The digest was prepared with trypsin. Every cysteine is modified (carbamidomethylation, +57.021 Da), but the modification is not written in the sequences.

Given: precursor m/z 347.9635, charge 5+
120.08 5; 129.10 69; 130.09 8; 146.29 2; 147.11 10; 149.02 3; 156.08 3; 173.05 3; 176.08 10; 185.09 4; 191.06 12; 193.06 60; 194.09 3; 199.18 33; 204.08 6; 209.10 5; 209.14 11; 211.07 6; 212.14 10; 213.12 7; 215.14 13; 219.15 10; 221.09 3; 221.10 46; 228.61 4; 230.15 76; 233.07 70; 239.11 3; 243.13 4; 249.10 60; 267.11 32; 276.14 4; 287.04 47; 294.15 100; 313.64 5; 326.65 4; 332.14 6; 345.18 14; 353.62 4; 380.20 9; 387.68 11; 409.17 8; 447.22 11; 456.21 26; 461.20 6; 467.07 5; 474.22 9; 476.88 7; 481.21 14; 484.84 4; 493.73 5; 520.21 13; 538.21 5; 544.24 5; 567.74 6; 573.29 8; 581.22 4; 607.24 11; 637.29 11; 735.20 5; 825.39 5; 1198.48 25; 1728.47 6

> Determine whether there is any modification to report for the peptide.
Yes, report oxidation on M5 and oxidation on M13.

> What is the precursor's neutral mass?
The value is 1734.781 Da, the product of (m/z − 1.00728) and 5.

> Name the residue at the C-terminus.
K, that is, lysine.

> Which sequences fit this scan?
IIEHM(+15.99)NAHHVEDM(+15.99)K, confident, 99%

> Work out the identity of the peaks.
147.11 (y1+); 294.15 (y2+); 409.17 (y3+); 538.21 (y4+); 637.29 (y5+); 387.68 (y6++); 456.21 (y7++); 825.39 (b7+); 129.10 (y1-H2O+); 130.09 (y1-NH3+); 230.15 (y2-CH4SO+); 276.14 (y2-H2O+); 345.18 (y3-CH4SO+); 474.22 (y4-CH4SO+); 520.21 (y4-H2O+); 573.29 (y5-CH4SO+); 199.18 (a2+); 481.21 (internal HVED)

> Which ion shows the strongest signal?
The peak at m/z 294.15 comes from y2+, that is, the last 2 residues (MK), charge 1+.

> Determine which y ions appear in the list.
y1, y2, y3, y4, y5, y6 and y7.

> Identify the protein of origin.
Heme oxygenase HugZ (hugZ, O25087, Helicobacter pylori), residues 5 to 18.